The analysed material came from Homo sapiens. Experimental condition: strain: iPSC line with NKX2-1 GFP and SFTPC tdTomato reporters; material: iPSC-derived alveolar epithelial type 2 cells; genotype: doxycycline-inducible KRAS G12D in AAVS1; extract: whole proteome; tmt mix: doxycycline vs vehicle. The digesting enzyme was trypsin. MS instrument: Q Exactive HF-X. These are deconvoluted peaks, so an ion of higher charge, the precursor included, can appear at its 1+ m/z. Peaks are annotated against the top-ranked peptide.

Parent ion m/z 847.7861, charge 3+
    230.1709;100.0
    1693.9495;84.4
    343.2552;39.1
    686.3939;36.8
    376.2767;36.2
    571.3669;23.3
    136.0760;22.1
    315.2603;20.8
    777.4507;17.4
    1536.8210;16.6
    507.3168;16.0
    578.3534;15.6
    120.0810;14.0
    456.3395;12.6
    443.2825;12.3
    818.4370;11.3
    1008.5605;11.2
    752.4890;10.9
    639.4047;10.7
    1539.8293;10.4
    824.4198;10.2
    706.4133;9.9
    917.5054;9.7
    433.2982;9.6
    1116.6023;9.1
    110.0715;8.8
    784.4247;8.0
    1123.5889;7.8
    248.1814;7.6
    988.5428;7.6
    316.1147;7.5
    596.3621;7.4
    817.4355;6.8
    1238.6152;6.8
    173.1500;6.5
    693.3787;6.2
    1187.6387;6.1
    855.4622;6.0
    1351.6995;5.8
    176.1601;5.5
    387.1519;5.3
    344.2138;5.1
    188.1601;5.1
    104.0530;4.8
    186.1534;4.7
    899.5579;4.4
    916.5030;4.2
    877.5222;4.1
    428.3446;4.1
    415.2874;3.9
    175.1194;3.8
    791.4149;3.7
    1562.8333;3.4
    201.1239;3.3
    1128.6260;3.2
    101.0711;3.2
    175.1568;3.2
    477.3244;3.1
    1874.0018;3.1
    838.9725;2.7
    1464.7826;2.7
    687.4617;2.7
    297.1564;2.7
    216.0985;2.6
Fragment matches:
y1 +K(tmt) 376.2767
y2 +G 433.2982
y3 +Y 596.3621
y5 +GM 784.4247
y6 +A 855.4622
b1 +(tmt)-N 344.2138
b2 +V 443.2825
b4 +PV 639.4047
b5 +L 752.4890
b6 +F 899.5579
b8 +ND 1128.6260
y3-H2O 578.3534
a2 415.2874
immonium M 104.0530
immonium F 120.0810
immonium Y 136.0760
intact tag 230.1709
Plausible peptides: {"(tmt)-NVPVLFNDTETNLAGMYGK(tmt)": "99%"}
PTMs: a TMT 6/10/11-plex tag on the N-terminus and a TMT 6/10/11-plex tag on K19
Theoretical neutral mass: 2540.3351 Da
Precursor error: +0.6 ppm
Share of listed intensity explained: 36%
Cleavages seen: 11 of 18
Organism: Homo sapiens
Observed mass: 2540.336 Da